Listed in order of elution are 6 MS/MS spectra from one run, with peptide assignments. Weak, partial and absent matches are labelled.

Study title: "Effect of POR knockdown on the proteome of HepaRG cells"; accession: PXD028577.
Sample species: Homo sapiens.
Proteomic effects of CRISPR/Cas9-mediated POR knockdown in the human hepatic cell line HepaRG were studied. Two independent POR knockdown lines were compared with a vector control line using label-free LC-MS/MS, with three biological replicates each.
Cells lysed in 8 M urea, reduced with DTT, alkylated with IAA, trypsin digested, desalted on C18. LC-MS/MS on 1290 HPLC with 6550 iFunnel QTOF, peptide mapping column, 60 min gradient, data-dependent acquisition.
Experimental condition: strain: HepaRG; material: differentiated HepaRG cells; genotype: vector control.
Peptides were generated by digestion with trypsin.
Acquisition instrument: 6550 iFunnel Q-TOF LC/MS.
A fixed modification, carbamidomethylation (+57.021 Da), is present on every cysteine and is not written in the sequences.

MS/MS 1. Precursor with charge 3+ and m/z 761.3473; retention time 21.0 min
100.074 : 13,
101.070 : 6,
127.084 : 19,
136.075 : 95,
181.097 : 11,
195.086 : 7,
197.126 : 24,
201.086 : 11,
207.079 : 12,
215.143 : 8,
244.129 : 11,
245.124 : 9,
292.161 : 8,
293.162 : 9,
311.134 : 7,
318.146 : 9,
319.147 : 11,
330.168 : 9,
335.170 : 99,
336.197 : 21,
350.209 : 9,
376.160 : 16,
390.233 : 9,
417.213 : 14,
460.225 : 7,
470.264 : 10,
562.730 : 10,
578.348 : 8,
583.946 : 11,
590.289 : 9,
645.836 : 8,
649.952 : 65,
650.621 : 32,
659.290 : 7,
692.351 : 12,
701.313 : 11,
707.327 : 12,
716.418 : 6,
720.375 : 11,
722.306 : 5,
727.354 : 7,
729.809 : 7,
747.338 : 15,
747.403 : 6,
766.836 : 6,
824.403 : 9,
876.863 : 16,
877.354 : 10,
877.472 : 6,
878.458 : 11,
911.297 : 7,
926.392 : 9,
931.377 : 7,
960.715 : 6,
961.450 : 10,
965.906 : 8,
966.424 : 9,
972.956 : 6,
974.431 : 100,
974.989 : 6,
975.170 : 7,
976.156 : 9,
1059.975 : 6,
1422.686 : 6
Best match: YK(carb)PVCNQVECHPYFNQR (0.30) or (carb)-YKPVCNQVECHPYFNQR (0.10)
The fragments leave the site open.
Peak annotations for the leading candidate: 417.213 y3 | 727.354 y5 | 824.403 y6 | 961.450 y7 | 974.431 y15²⁺ | 649.952 y15³⁺ | 1059.975 y16²⁺ | 335.170 b2 | 729.809 b11²⁺ | 965.906 y15-NH3²⁺ | 318.146 b2-NH3 | 101.070 imm Q | 136.075 imm Y

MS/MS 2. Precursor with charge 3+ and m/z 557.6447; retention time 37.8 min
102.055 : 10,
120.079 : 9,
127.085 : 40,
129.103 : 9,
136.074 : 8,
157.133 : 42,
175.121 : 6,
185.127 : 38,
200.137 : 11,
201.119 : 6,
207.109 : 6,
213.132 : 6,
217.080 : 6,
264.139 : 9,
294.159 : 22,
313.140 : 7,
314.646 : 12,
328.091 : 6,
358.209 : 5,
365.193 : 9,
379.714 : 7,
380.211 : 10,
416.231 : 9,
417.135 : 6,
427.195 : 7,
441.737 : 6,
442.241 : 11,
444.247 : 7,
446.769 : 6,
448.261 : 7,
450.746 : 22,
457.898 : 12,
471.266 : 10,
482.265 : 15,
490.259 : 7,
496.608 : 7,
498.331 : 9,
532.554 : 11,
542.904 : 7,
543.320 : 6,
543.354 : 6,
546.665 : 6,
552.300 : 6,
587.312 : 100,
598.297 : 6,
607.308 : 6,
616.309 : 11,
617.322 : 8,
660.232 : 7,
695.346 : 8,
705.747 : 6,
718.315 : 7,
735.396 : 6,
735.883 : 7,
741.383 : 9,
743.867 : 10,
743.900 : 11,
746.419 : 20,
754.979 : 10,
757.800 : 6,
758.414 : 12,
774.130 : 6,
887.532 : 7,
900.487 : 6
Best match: AIPLFGNSLK(carb)PDSLR (0.40)
Peak annotations: 175.121 y1 | 490.259 y4 | 587.312 y5 | 294.159 y5²⁺ | 758.414 y6 | 379.714 y6²⁺ | 743.900 y13²⁺ | 185.127 b2 | 358.209 y3-NH3 | 741.383 y6-NH3 | 735.396 y13-NH3²⁺ | 157.133 a2 | 616.309 internal-PLFGNS | 120.079 imm F

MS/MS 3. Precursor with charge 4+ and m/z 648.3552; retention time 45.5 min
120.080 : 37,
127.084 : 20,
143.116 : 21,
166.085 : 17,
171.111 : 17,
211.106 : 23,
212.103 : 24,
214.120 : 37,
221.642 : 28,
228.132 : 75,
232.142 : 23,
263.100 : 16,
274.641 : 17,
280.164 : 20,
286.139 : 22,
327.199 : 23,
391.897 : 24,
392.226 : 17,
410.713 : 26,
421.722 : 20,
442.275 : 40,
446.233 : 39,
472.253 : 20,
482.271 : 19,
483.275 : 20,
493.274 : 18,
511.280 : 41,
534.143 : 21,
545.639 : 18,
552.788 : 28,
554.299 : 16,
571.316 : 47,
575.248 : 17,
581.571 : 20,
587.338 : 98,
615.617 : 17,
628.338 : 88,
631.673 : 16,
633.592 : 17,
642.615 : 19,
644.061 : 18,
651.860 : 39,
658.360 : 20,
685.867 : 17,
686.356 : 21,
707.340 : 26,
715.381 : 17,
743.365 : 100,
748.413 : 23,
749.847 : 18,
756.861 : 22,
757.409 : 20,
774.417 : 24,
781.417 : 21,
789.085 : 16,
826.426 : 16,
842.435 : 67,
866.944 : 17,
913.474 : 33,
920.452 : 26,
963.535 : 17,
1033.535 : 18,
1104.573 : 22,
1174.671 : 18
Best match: LNPNFLVDFGK(carb)EPLGPALAHELR (0.35)
Peak annotations: 554.299 y4 | 963.535 y9 | 482.271 y9²⁺ | 587.338 y11²⁺ | 391.897 y11³⁺ | 651.860 y12²⁺ | 826.426 y22³⁺ | 228.132 b2 | 913.474 b8 | 757.409 y14-NH3²⁺ | 211.106 b2-NH3 | 781.417 b7-NH3 | 472.253 internal-PNFL | 120.080 imm F

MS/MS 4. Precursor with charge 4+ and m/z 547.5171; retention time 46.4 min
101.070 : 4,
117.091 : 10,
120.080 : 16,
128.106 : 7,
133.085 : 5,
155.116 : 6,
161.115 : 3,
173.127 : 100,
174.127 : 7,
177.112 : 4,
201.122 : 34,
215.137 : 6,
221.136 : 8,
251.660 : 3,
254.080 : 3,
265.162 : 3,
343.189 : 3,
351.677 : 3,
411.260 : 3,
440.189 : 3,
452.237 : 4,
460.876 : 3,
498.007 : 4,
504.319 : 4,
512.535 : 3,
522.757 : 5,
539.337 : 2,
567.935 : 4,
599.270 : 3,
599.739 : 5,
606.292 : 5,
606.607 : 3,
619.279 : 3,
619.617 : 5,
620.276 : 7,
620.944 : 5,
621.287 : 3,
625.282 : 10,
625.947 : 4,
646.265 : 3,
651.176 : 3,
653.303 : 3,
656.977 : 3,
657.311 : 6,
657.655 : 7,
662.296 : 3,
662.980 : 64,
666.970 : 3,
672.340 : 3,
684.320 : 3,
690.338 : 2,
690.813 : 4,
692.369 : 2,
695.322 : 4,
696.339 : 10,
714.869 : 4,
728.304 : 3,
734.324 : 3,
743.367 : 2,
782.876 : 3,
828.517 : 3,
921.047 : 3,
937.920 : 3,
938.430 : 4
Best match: unknown

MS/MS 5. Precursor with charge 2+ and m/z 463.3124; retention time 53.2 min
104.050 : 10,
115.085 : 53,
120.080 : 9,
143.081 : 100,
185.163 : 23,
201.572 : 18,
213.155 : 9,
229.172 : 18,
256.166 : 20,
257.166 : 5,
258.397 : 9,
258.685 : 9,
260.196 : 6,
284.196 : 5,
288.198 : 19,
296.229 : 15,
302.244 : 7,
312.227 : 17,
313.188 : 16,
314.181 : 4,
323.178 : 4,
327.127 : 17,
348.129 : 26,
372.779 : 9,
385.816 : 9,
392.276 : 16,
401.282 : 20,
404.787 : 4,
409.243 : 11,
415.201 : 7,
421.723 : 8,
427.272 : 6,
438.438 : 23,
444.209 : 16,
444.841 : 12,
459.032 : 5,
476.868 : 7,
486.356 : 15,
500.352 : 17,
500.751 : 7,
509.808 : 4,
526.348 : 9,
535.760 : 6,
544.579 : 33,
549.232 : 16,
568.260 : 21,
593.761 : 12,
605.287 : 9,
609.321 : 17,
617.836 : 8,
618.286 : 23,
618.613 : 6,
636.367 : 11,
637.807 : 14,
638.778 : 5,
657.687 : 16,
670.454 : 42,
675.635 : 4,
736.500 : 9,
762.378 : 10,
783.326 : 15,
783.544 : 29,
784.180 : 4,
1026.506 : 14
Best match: (carb)-VLGLVLLR (0.85)
Peak annotations: 288.198 y2 | 401.282 y3 | 500.352 y4 | 670.454 y6 | 783.544 y7 | 392.276 y7²⁺ | 143.081 b1 | 256.166 b2 | 313.188 b3 | 115.085 a1 | 284.196 internal-LGL

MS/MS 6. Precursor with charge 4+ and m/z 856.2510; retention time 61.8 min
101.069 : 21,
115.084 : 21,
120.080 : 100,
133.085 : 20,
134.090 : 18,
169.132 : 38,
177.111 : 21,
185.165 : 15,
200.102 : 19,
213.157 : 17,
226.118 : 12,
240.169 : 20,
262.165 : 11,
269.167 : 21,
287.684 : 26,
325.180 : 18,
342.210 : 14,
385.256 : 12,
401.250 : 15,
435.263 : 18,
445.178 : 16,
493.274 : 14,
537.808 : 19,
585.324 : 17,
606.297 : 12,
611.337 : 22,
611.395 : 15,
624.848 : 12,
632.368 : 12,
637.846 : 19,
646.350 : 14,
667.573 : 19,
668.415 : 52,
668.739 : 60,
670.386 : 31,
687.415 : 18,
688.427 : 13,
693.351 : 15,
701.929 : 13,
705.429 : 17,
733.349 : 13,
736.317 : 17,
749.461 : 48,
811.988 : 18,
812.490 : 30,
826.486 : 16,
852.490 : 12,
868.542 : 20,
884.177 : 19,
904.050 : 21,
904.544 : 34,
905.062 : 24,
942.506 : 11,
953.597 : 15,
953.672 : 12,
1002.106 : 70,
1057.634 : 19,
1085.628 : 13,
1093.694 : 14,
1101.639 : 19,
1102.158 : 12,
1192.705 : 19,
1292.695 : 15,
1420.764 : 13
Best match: VLGK(carb)FVSLEGFAQPVAIFLGIPFAKPPLGPLR (0.35)
Peak annotations: 385.256 y3 | 749.461 y7 | 1192.705 y11 | 811.988 y15²⁺ | 868.542 y16²⁺ | 904.050 y17²⁺ | 953.597 y18²⁺ | 1002.106 y19²⁺ | 668.415 y19³⁺ | 1101.639 y21²⁺ | 213.157 b2 | 687.415 b6 | 646.350 b12²⁺ | 1057.634 y20-NH3²⁺ | 670.386 b6-NH3 | 435.263 b8-H2O²⁺ | 637.846 b12-NH3²⁺ | 185.165 a2 | 342.210 internal-LGK(carb) | 120.080 imm F | 812.490 y15²⁺ 13C | 904.544 y17²⁺ 13C